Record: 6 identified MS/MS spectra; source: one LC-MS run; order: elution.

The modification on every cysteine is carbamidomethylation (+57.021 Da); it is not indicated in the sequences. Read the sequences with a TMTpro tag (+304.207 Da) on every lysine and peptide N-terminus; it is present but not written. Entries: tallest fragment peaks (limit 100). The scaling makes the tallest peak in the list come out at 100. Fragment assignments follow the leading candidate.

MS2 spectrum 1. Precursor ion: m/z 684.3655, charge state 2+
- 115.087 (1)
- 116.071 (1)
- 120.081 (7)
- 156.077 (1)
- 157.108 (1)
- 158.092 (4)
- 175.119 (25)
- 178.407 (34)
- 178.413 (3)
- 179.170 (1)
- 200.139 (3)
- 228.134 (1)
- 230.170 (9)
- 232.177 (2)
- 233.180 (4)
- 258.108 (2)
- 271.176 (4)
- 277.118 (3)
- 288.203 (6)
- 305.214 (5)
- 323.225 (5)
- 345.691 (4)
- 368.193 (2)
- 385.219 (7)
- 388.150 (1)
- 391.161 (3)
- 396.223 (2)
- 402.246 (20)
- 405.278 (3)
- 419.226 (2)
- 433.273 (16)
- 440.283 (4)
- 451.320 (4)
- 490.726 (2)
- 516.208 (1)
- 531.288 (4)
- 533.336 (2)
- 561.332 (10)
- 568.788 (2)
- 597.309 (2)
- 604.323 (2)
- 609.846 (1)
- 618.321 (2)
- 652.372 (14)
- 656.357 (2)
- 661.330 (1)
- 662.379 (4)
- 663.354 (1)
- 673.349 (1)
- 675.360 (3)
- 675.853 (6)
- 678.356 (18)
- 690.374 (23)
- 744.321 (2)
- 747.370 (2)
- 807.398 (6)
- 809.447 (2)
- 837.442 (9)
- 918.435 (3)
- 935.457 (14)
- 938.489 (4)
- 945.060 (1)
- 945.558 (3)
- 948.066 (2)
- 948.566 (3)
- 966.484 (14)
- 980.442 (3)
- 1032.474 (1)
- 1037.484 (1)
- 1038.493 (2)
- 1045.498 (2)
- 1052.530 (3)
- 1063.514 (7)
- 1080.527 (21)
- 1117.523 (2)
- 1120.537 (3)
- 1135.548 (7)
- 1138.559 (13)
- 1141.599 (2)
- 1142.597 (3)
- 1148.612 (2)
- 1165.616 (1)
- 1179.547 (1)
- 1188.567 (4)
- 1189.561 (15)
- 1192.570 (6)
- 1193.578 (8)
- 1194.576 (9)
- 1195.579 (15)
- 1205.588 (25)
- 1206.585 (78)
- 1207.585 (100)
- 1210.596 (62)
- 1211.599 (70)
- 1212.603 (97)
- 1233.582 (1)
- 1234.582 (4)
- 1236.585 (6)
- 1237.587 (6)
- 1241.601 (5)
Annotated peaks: 175.119 y(1) +R | 288.203 y(2) +I | 402.246 y(3) +N | 531.288 y(4) +E | 678.356 y(5) +F | 807.398 y(6) +E | 935.457 y(7) +Q | 433.273 b(1) +Q | 561.332 b(2) +Q | 690.374 b(3) +E | 837.442 b(4) +F | 966.484 b(5) +E | 1080.527 b(6) +N | 157.108 y(1)-H2O | 158.092 y(1)-NH3 | 271.176 y(2)-NH3 | 385.219 y(3)-NH3 | 661.330 y(5)-NH3 | 918.435 y(7)-NH3 | 673.349 b(3)-NH3 | 405.278 a(1) | 533.336 a(2) | 662.379 a(3) | 809.447 a(4) | 938.489 a(5) | 1052.530 a(6) | 675.360 parent-H2O 2+ | 675.853 parent-NH3 2+ | 391.161 int FEN | 120.081 Imm-F | 305.214 cleaved tag
Proposed sequence: QQEFENIR (99%)
Calculated monoisotopic mass: 1366.7166 Da | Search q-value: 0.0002

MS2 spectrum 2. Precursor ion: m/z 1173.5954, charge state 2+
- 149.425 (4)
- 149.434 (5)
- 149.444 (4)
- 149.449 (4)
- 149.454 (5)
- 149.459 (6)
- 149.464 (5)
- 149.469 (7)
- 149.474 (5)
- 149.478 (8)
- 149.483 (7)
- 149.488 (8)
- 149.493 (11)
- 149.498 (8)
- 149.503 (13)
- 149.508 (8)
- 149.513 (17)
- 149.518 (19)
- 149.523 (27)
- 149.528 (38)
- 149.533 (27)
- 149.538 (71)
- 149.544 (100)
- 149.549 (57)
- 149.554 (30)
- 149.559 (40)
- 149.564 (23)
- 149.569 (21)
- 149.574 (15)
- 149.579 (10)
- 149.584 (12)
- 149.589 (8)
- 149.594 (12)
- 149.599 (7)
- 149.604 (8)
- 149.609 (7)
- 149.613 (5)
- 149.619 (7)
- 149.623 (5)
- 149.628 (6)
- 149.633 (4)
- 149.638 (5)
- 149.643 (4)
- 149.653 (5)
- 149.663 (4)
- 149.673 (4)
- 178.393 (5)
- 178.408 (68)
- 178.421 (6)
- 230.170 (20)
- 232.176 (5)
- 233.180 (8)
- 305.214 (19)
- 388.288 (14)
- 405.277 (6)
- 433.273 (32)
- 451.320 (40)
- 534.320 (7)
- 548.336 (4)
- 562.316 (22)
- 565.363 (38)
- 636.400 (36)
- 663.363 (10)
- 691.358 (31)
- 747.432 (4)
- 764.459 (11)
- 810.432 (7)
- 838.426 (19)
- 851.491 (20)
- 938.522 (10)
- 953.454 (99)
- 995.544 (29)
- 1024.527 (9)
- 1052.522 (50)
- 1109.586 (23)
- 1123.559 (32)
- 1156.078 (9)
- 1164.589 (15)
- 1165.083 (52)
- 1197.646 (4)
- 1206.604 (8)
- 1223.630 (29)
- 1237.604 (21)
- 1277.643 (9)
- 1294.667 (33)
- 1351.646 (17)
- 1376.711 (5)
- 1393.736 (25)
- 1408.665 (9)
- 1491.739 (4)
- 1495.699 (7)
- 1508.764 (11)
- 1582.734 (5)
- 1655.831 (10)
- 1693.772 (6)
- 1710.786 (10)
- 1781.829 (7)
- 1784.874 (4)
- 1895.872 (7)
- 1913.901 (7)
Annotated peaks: 451.320 y(1) +K | 565.363 y(2) +N | 636.400 y(3) +A | 764.459 y(4) +Q | 851.491 y(5) +S | 938.522 y(6) +S | 995.544 y(7) +G | 1109.586 y(8) +N | 1223.630 y(9) +N | 1294.667 y(10) +A | 1393.736 y(11) +V | 1508.764 y(12) +D | 1655.831 y(13) +F | 1784.874 y(14) +E | 1913.901 y(15) +E | 433.273 b(1) +Q | 562.316 b(2) +E | 691.358 b(3) +E | 838.426 b(4) +F | 953.454 b(5) +D | 1052.522 b(6) +V | 1123.559 b(7) +A | 1237.604 b(8) +N | 1351.646 b(9) +N | 1408.665 b(10) +G | 1495.699 b(11) +S | 1582.734 b(12) +S | 1710.786 b(13) +Q | 1781.829 b(14) +A | 1895.872 b(15) +N | 548.336 y(2)-NH3 | 747.432 y(4)-NH3 | 1206.604 y(9)-NH3 | 1277.643 y(10)-NH3 | 1376.711 y(11)-NH3 | 1491.739 y(12)-NH3 | 1693.772 b(13)-NH3 | 405.277 a(1) | 534.320 a(2) | 663.363 a(3) | 810.432 a(4) | 1024.527 a(6) | 1164.589 parent-H2O 2+ | 1165.083 parent-NH3 2+ | 305.214 cleaved tag
Proposed sequence: QEEFDVANNGSSQANK (99%)
Calculated monoisotopic mass: 2345.1745 Da | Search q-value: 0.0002

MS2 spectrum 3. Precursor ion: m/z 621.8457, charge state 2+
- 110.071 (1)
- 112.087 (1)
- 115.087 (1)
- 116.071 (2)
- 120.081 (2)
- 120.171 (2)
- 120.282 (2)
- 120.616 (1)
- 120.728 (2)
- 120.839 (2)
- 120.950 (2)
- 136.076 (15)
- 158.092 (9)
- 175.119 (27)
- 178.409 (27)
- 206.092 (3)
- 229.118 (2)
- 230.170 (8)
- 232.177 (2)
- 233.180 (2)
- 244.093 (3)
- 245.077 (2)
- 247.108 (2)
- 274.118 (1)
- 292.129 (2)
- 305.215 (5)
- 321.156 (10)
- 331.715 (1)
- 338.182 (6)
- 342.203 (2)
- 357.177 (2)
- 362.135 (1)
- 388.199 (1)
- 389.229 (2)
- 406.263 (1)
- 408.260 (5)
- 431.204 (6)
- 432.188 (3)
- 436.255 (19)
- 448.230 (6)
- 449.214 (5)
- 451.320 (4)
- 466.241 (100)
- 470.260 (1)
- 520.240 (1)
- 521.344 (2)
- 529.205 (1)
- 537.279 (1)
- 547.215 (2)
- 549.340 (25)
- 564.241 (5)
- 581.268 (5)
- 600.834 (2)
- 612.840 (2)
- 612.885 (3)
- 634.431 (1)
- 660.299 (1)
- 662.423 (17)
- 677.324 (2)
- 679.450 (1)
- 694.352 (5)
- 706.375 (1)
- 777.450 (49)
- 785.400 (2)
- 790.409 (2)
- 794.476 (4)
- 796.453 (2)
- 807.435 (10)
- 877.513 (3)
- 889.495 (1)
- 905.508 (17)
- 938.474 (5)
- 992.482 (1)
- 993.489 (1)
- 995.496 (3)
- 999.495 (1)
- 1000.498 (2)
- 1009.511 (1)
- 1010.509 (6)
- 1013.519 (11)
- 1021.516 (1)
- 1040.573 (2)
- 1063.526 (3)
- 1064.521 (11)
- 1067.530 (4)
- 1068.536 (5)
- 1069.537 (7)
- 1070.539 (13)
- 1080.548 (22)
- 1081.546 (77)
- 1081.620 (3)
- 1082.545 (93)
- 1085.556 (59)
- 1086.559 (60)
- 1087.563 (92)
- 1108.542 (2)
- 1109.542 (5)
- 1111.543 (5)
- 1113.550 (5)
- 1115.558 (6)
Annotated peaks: 175.119 y(1) +R | 338.182 y(2) +Y | 466.241 y(3) +Q | 581.268 y(4) +D | 694.352 y(5) +L | 807.435 y(6) +L | 436.255 b(1) +M | 549.340 b(2) +L | 662.423 b(3) +L | 777.450 b(4) +D | 905.508 b(5) +Q | 158.092 y(1)-NH3 | 321.156 y(2)-NH3 | 448.230 y(3)-H2O | 449.214 y(3)-NH3 | 564.241 y(4)-NH3 | 677.324 y(5)-NH3 | 790.409 y(6)-NH3 | 408.260 a(1) | 521.344 a(2) | 634.431 a(3) | 877.513 a(5) | 612.840 parent-H2O 2+ | 342.203 int LLD | 357.177 int LDQ | 470.260 int LLDQ | 520.240 int LDQY | 112.087 Imm-R-NH3 | 136.076 Imm-Y | 305.215 cleaved tag
Proposed sequence: MLLDQYR (99%)
Calculated monoisotopic mass: 1241.6763 Da | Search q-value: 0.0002

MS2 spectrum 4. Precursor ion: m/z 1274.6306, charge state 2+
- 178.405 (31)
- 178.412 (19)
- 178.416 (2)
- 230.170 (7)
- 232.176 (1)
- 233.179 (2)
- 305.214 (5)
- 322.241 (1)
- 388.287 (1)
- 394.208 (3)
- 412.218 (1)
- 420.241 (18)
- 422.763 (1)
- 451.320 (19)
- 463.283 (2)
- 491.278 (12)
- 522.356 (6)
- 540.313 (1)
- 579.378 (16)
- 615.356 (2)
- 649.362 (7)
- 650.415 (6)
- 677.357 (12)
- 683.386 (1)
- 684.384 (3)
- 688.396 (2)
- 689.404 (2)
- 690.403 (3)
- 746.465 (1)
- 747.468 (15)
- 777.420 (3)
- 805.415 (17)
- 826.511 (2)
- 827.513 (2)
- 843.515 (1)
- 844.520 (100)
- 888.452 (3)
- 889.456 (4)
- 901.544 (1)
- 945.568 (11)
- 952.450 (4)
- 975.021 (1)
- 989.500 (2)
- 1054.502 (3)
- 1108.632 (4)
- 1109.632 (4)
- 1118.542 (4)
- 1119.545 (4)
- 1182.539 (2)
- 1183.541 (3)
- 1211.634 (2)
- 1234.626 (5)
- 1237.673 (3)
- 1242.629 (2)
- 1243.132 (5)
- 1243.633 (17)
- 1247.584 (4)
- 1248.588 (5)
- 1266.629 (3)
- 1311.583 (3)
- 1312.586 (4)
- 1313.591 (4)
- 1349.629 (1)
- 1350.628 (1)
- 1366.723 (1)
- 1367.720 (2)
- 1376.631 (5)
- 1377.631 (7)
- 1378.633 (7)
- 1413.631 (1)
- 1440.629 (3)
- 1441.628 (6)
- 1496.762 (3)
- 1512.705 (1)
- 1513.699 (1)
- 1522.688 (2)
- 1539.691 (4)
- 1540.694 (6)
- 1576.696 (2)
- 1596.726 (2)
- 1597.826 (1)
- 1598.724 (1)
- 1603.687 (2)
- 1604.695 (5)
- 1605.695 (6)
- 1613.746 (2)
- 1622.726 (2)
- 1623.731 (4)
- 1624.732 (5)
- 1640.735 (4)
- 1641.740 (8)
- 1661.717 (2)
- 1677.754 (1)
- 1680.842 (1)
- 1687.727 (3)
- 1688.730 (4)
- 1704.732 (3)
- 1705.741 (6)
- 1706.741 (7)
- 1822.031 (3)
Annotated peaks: 451.320 y(1) +K | 522.356 y(2) +A | 579.378 y(3) +G | 650.415 y(4) +A | 747.468 y(5) +P | 844.520 y(6) +P | 945.568 y(7) +T | 1108.632 y(8) +Y | 1237.673 y(9) +E | 1366.723 y(10) +E | 420.241 b(1) +D | 491.278 b(2) +A | 677.357 b(3) +W | 805.415 b(4) +Q | 952.450 b(5) +M(+15.99) | 1182.539 b(7) +TE | 1311.583 b(8) +E | 1440.629 b(9) +E | 1603.687 b(10) +Y | 1704.732 b(11) +T | 888.452 b(5)-CH4SO | 989.500 b(6)-CH4SO | 1118.542 b(7)-CH4SO | 1247.584 b(8)-CH4SO | 1376.631 b(9)-CH4SO | 1539.691 b(10)-CH4SO | 1640.735 b(11)-CH4SO | 463.283 a(2) | 649.362 a(3) | 777.420 a(4) | 1242.629 parent-CH4SO 2+ | 394.208 int PPAGA | 305.214 cleaved tag | 889.456 b(5)-CH4SO M+1 | 1109.632 y(8) M+1 | 1119.545 b(7)-CH4SO M+1 | 1183.541 b(7) M+1 | 1248.588 b(8)-CH4SO M+1 | 1312.586 b(8) M+1 | 1313.591 b(8) M+2 | 1377.631 b(9)-CH4SO M+1 | 1378.633 b(9)-CH4SO M+2 | 1540.694 b(10)-CH4SO M+1 | 1641.740 b(11)-CH4SO M+1
Proposed sequence: DAWQM(+15.99)TEEEYTPPAGAK (99%)
Calculated monoisotopic mass: 2547.2449 Da | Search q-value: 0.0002

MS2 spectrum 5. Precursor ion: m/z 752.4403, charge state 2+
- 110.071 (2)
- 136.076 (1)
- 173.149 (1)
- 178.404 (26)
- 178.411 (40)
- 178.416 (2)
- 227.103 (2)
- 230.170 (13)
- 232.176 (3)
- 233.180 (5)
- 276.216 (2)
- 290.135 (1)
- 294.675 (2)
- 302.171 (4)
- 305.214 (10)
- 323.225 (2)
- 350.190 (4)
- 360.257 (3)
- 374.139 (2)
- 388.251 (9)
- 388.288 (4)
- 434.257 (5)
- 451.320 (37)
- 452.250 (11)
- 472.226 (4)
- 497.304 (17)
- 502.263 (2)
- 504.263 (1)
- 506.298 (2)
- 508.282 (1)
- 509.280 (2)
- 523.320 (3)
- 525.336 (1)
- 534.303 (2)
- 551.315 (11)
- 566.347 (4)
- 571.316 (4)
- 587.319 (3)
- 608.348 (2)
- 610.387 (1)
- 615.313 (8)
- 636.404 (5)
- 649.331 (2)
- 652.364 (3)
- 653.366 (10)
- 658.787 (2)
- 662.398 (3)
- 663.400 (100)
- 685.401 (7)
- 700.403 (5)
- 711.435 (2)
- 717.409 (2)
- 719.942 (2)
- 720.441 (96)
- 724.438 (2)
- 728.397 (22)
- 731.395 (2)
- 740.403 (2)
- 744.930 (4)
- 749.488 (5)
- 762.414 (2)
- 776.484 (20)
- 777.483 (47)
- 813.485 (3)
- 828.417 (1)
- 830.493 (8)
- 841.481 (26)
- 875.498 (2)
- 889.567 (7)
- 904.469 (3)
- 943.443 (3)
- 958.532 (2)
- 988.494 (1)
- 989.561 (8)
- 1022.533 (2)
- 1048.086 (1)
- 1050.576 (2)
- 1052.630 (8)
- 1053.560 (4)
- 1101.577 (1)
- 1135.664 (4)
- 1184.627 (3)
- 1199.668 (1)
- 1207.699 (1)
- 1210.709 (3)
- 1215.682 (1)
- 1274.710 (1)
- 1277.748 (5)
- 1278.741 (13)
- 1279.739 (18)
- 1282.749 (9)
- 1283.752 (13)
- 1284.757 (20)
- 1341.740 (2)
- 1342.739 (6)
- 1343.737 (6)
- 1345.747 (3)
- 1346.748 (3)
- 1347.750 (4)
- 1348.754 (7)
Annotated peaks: 451.320 y(1) +K | 566.347 y(2) +D | 663.400 y(3) +P | 776.484 y(4) +L | 889.567 y(5) +L | 1052.630 y(6) +Y | 452.250 b(1) +M(+15.99) | 615.313 b(2) +Y | 728.397 b(3) +L | 841.481 b(4) +L | 1053.560 b(6) +PD | 551.315 b(2)-CH4SO | 777.483 b(4)-CH4SO | 989.561 b(6)-CH4SO | 587.319 a(2) | 700.403 a(3) | 813.485 a(4) | 720.441 parent-CH4SO 2+ | 136.076 Imm-Y | 305.214 cleaved tag
Proposed sequence: M(+15.99)YLLPDK (99%)
Calculated monoisotopic mass: 1502.8664 Da | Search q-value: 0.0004

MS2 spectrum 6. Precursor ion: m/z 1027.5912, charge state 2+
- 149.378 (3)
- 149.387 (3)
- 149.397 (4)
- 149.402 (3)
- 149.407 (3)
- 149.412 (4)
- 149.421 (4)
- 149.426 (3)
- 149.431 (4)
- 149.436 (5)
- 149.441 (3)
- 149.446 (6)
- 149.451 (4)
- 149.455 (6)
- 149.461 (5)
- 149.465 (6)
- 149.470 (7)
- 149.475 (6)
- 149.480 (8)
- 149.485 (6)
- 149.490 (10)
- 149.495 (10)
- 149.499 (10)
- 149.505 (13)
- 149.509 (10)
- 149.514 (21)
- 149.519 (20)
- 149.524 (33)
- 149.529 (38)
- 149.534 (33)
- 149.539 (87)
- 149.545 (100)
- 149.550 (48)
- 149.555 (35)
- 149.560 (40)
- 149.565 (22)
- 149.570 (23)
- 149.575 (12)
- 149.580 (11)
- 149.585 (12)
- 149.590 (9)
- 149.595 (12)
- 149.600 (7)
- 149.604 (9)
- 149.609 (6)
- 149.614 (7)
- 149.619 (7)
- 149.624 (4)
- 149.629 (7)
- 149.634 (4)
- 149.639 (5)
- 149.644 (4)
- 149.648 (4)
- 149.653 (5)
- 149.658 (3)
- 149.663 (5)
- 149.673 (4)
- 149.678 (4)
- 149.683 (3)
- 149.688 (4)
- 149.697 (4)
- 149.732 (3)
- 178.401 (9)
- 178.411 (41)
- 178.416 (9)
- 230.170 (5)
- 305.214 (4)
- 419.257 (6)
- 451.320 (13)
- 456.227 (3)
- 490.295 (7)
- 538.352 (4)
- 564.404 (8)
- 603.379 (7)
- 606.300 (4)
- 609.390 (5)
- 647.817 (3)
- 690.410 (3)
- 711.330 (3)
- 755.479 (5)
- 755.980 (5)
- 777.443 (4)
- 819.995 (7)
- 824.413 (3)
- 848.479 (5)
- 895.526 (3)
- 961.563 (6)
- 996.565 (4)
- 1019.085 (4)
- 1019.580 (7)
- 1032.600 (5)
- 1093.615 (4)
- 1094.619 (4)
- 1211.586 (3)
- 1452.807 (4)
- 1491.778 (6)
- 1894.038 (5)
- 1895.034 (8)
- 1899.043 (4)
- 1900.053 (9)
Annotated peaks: 451.320 y(1) +K | 564.404 y(2) +L | 1093.615 y(7) | 419.257 b(1) +N | 490.295 b(2) +A | 603.379 b(3) +L | 690.410 b(4) +S | 777.443 b(5) +S | 848.479 b(6) +A | 961.563 b(7) +L | 1032.600 b(8) +A | 1019.085 parent-NH3 2+ | 305.214 cleaved tag | 1019.580 parent-NH3 2+ M+1 | 1094.619 y(7) M+1
Proposed sequence: NALSSALAQNTDLK (90%)
Calculated monoisotopic mass: 2053.1665 Da | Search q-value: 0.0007

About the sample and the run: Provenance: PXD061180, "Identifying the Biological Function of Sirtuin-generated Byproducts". Sample organism: Homo sapiens. Conditions of this sample: strain: HCT116; material: cell lysate; extract: soluble fraction after 48-58 °C heat gradient; multiplexed treatments: water control, O-acetyl-ADP-ribose, ADP-ribose, nicotinamide, NAD, AMP (1 mM each). Protease used: trypsin. Setup: Orbitrap Fusion Lumos, HCD.